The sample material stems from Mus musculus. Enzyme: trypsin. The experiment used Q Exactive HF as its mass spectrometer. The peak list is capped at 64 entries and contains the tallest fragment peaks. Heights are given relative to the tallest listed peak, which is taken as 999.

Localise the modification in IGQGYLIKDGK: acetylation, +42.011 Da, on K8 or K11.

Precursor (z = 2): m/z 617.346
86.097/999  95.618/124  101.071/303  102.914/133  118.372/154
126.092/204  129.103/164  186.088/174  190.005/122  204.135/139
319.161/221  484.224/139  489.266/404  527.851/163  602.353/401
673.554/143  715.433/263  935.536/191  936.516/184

K8 carries the modification: IGQGYLIK(ac)DGK. The signal assigned to y2 at 204.135 and y3 at 319.161 is compatible with K8 and not with K11.

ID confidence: 0.99
Labelled peaks: Imm-L/I (86.097), Imm-Q (101.071), Imm-K(ac)-NH3 (126.092), y1-H2O (129.103), int. GQ (186.088), y2 (204.135), y3 (319.161), y4 (489.266), y5 (602.353), y6 (715.433), y8 (935.536)